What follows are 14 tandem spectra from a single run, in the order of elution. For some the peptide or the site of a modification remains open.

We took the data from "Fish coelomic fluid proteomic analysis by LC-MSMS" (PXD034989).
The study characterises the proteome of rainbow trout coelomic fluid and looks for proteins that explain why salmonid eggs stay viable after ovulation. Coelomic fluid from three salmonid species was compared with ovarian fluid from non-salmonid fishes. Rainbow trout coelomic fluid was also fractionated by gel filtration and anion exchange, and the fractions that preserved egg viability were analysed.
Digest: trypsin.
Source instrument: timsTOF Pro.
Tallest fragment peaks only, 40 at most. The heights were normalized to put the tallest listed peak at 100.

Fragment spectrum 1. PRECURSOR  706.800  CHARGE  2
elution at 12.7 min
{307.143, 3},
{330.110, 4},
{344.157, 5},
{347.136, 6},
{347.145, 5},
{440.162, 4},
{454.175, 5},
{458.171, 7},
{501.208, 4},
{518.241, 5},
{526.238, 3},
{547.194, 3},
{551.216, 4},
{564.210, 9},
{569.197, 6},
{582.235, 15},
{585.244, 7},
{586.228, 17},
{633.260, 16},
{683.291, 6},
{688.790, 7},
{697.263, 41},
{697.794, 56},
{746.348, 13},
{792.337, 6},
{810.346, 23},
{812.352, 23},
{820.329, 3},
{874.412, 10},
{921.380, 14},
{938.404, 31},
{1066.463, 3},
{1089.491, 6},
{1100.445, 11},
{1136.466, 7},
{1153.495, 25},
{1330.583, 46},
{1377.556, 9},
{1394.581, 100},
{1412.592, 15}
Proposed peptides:
- QMSQQLDQM(+15.99)C(+57.02)K - 0.99
Calculated mass: 1411.5894 Da
Bond coverage: 8 of 10
Matched peaks: 307.14 = y2, 330.11 = b3-NH3, 344.16 = internal-SQQ, 347.14 = b3, 454.18 = y3, 458.17 = b4-NH3, 518.24 = y4-CH4SO, 582.24 = y4, 585.24 = b5-H2O, 586.23 = b5-NH3, 633.26 = y5-CH4SO, 697.26 = y5, 697.79 = precursor-H2O++, 746.35 = y6-CH4SO, 792.34 = y6-H2O, 810.35 = y6, 921.38 = y7-NH3, 938.40 = y7, 1066.46 = y8, 1089.49 = y9-CH4SO, 1136.47 = y9-NH3, 1153.50 = y9, 1412.59 = precursor

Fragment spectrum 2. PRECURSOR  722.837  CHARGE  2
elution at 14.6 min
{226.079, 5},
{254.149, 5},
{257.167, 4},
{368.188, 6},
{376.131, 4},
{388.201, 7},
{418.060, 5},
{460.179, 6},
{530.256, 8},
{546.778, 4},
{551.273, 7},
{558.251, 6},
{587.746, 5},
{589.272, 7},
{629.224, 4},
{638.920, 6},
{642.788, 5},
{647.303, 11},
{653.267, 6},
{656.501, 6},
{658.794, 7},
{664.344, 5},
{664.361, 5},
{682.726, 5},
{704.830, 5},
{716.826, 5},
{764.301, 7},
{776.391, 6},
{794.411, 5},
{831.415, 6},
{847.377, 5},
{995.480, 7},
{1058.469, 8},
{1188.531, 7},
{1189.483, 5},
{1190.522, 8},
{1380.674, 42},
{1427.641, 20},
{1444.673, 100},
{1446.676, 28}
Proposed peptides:
- KQMYLQM(+15.99)NNMK - 0.45
- KQMYLQMNNM(+15.99)K - 0.40
The peaks do not settle the modification site.
Matched peaks (top candidate): 388.20 = b3, 551.27 = b4, 589.27 = y5-CH4SO, 653.27 = y5, 658.79 = y10++, 664.34 = b5, 764.30 = y6-NH3, 1188.53 = y9, 1444.67 = precursor

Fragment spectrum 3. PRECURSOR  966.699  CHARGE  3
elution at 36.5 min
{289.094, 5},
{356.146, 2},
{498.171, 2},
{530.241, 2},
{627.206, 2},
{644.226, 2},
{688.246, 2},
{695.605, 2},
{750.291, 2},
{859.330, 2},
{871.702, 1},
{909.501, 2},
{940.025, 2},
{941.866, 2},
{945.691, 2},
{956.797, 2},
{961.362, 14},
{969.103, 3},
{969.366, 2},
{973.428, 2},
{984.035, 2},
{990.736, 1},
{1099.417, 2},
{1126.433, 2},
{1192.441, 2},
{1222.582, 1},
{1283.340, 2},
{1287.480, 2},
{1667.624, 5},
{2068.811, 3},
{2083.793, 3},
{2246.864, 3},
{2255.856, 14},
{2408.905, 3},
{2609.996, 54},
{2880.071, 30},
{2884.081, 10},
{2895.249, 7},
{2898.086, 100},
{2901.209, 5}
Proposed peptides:
- QC(+57.02)PEEGEC(+57.02)QIQEDHC(+57.02)GDM(+15.99)FAC(+57.02)GPK - 0.90
Calculated mass: 2897.0819 Da
Bond coverage: 6 of 23
Matched peaks: 289.09 = b2, 356.15 = internal-PEE, 498.17 = b4-NH3, 627.21 = b5-NH3, 644.23 = b5, 1099.42 = y18++, 1192.44 = y20++, 1667.62 = y14, 2068.81 = y17, 2610.00 = y22, 2898.09 = precursor

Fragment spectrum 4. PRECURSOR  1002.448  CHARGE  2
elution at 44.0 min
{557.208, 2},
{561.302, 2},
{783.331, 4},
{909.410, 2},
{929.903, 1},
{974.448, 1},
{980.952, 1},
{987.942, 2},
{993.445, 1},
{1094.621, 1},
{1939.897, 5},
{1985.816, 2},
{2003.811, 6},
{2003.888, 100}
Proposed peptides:
- ADFKVDEDTTVQVDM(+15.99)M(+15.99)K - 0.60
- anything else - 0.40
Matched peaks: 561.30 = b5, 783.33 = y6, 909.41 = y15++, 993.45 = precursor-H2O++, 2003.89 = precursor

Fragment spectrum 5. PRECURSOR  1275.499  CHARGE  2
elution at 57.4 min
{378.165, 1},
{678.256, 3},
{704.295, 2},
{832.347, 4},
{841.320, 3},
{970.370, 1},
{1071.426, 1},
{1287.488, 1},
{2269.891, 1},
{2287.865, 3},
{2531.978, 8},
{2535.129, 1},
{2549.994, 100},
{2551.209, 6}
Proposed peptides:
- VYDYYQTSDQSETEYSFHC(+57.02)Q - 0.90
Calculated mass: 2548.9965 Da
Bond coverage: 9 of 19
Matched peaks: 378.17 = b3, 678.26 = y5, 704.30 = b5, 832.35 = b6, 841.32 = y6, 970.37 = y7, 1071.43 = y8, 1287.49 = y10, 2287.87 = y18, 2549.99 = precursor

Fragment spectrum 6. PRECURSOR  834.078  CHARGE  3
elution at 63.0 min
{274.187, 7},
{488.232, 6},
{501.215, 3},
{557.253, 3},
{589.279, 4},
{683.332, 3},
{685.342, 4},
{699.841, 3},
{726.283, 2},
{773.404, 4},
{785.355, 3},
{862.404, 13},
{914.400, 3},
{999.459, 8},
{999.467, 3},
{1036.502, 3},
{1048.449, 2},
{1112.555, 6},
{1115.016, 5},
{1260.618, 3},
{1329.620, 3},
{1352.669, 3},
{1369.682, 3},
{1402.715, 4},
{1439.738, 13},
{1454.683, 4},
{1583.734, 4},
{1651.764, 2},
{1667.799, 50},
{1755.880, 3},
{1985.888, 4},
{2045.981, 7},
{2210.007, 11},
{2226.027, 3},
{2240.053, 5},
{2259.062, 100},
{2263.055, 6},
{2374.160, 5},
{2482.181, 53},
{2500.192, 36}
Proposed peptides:
- QLPDGSFKEESAVIHGEMVGDVR - 0.90
Calculated mass: 2499.2064 Da
Bond coverage: 7 of 22
Matched peaks: 274.19 = y2, 685.34 = y13++, 862.40 = y8, 999.47 = y9, 1112.56 = y10, 1352.67 = y13-NH3, 1369.68 = y13, 1755.88 = y16, 2210.01 = b21-NH3, 2259.06 = y21, 2500.19 = precursor

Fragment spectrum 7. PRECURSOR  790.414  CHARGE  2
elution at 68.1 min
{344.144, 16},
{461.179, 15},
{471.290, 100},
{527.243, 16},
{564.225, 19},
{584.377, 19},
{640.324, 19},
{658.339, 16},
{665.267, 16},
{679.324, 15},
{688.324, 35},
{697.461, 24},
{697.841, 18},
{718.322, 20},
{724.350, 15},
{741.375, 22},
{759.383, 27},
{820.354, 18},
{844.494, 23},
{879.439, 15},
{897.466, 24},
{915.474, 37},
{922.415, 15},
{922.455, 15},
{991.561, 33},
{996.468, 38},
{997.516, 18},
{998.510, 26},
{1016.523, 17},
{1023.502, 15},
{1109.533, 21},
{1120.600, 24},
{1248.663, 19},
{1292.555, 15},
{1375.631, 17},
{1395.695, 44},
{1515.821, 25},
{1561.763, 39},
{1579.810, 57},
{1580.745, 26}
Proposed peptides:
- LAM(+15.99)QEFM(+15.99)ILPVGAK - 0.99
Calculated mass: 1578.8150 Da
Bond coverage: 8 of 13
Matched peaks: 471.29 = y5, 584.38 = y6, 697.46 = y7, 718.32 = b6-H2O, 844.49 = y8, 991.56 = y9, 1109.53 = b9, 1120.60 = y10, 1248.66 = y11, 1395.70 = y12, 1579.81 = precursor

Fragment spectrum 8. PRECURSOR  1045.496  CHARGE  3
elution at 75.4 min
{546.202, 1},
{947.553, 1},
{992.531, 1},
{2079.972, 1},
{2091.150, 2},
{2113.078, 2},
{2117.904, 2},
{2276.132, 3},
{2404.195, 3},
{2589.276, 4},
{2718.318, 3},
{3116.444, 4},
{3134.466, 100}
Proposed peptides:
- GPMMEGQQYELQC(+57.02)DVHNVAPVQYLTVK - 0.90
Calculated mass: 3133.4671 Da
Bond coverage: 7 of 26
Matched peaks: 546.20 = b5, 947.55 = y8, 992.53 = y17++, 2113.08 = y18, 2276.13 = y19, 2404.20 = y20, 2589.28 = y22, 2718.32 = y23, 3134.47 = precursor

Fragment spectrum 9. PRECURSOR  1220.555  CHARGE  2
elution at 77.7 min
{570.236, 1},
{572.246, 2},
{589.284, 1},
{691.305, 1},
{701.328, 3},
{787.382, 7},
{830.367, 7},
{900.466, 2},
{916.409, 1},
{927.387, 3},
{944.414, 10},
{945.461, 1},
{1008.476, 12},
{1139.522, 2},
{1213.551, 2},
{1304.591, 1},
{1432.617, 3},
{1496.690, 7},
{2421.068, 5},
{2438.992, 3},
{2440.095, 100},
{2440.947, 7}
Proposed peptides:
- C(+57.02)LGDAALENPPYMPPLESM(+15.99)YR - 0.90
Calculated mass: 2439.0909 Da
Bond coverage: 6 of 20
Matched peaks: 570.24 = b6-H2O, 572.25 = y4, 691.31 = y11-H2O++, 701.33 = b7, 830.37 = b8, 927.39 = b9-NH3, 944.41 = b9, 1008.48 = y8, 1139.52 = y9, 1432.62 = b13, 1496.69 = y12, 2440.10 = precursor

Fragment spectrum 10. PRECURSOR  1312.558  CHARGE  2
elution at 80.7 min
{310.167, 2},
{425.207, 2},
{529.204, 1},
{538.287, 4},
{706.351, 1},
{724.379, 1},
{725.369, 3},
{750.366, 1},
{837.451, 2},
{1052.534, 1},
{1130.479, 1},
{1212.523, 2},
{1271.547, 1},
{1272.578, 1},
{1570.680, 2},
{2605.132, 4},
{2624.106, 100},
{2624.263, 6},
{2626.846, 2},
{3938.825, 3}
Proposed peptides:
- VTLDDSFM(+15.99)ENC(+57.02)DENTLWLDYK - 0.90
Calculated mass: 2623.1094 Da
Bond coverage: 7 of 20
Matched peaks: 425.21 = y3, 538.29 = y4, 706.35 = y5-H2O, 724.38 = y5, 837.45 = y6, 1052.53 = y8, 1212.52 = y19++, 1570.68 = y12, 2624.11 = precursor

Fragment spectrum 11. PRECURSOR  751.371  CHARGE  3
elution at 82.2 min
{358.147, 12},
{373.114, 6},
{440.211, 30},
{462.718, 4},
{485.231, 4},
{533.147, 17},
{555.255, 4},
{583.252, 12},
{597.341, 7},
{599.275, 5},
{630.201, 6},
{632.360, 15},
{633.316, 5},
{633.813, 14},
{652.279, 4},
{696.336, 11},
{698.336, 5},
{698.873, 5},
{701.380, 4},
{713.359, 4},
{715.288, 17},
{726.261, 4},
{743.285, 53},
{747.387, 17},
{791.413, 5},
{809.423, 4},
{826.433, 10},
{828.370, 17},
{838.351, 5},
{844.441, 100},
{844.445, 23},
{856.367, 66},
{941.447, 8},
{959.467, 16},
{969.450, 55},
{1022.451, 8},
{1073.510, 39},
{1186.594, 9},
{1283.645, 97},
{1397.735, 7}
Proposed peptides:
- C(+57.02)PDC(+57.02)PILLPLNDPNGLESVK picked at isotope +1 - 0.90
Calculated mass: 2250.1024 Da
Bond coverage: 7 of 19
Matched peaks: 373.11 = b3, 440.21 = internal-PLND, 533.15 = b4, 583.25 = internal-PDC(+57.02)PI, 630.20 = b5, 632.36 = y6, 633.32 = y12-NH3++, 633.81 = y12-NH3++ iso1, 696.34 = internal-PDC(+57.02)PIL, 715.29 = a6, 743.29 = b6, 826.43 = y8-NH3, 828.37 = a7, 838.35 = b7-H2O, 856.37 = b7, 941.45 = y9-NH3, 969.45 = b8

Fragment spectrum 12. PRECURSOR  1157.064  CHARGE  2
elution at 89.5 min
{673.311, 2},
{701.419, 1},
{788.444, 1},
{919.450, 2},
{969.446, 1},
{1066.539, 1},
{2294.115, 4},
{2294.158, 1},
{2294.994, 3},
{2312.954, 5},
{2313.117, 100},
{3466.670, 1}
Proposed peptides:
- VGSSENVFVEAQDYSGGDLIVK - 0.60
- anything else - 0.40
Matched peaks: 673.31 = b7, 701.42 = y7, 788.44 = y8, 919.45 = b9, 1066.54 = y10, 2313.12 = precursor

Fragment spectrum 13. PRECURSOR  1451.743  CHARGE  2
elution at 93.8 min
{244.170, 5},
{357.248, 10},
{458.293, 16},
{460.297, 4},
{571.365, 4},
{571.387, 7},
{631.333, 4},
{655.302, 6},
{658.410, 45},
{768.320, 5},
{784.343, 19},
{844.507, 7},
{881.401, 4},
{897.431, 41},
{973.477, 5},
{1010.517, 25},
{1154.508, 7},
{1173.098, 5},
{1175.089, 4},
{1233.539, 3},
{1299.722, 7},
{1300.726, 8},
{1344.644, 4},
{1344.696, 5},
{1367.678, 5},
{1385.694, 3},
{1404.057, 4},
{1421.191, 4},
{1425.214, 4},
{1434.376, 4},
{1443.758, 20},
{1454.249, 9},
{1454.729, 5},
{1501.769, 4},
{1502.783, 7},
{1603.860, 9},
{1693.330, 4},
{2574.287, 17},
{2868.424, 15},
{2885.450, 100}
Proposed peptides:
- QSITQNELIC(+57.02)LTDSPQETSVSLTLPK - 0.90
Calculated mass: 2901.4641 Da
Bond coverage: 10 of 25
Matched peaks: 244.17 = y2, 357.25 = y3, 458.29 = y4, 571.39 = y5, 655.30 = b6-NH3, 658.41 = y6, 784.34 = b7-NH3, 844.51 = y8, 897.43 = b8-NH3, 1010.52 = b9-NH3, 1173.10 = y21++, 1299.72 = y12, 1300.73 = y12 iso1, 1501.77 = y14, 1502.78 = y14 iso1, 2574.29 = y23

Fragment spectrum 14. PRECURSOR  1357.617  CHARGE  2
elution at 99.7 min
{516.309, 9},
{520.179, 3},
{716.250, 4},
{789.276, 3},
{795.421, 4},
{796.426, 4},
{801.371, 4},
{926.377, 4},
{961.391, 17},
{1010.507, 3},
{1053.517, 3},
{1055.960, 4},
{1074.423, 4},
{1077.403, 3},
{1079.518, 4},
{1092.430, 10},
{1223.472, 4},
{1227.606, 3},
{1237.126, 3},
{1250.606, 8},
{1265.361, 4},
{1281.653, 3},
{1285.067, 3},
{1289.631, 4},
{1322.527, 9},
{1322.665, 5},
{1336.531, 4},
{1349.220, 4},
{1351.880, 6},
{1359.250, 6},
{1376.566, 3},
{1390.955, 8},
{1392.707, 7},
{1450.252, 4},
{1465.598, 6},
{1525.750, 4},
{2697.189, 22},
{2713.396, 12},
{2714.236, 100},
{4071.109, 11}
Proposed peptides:
- TM(+15.99)EDPQNLM(+15.99)MVAAEQAQFMANLAK - 0.55
- anything else - 0.45
Matched peaks: 516.31 = y5, 1074.42 = b9-H2O, 1092.43 = b9, 1223.47 = b10, 1250.61 = y11, 1322.53 = b11, 1376.57 = b12-NH3, 1392.71 = y13